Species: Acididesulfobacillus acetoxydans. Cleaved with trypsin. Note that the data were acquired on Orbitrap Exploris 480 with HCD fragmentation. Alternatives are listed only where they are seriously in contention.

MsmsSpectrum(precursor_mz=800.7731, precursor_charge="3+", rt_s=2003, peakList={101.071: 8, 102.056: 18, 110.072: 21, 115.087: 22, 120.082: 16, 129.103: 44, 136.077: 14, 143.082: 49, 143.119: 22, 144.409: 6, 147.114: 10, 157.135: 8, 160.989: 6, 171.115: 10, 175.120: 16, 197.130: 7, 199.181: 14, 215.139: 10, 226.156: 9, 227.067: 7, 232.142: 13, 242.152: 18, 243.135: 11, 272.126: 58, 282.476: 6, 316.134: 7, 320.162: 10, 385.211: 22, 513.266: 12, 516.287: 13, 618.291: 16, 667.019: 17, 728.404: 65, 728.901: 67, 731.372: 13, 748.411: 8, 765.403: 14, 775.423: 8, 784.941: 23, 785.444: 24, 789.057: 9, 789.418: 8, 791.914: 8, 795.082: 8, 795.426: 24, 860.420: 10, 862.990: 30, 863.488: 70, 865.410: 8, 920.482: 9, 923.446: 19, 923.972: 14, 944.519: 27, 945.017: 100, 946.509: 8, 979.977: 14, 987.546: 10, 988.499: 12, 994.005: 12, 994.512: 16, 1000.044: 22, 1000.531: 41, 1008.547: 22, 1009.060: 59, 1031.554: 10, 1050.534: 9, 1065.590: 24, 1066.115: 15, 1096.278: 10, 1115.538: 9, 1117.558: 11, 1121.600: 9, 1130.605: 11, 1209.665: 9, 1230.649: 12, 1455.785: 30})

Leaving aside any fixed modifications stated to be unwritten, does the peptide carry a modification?
Nope.

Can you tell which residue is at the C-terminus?
Arginine (R).

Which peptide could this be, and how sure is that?
1) AAELQYGVIPKLEKELGEAEGR - secure, 99%

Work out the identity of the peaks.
{"101.071": "immonium Q", "102.056": "immonium E", "115.087": "a2", "136.077": "immonium Y", "143.082": "b2", "175.120": "y1", "232.142": "y2", "272.126": "b3", "320.162": "YGV internal", "385.211": "b4", "513.266": "b5", "618.291": "y6", "728.404": "y13^2", "728.901": "y13^2 isotope", "731.372": "y7", "784.941": "y14^2", "785.444": "y14^2 isotope", "860.420": "y8", "862.990": "y16^2", "944.519": "y17^2", "1000.044": "y18-NH3^2", "1008.547": "y18^2", "1117.558": "y10", "1230.649": "y11", "1455.785": "y13"}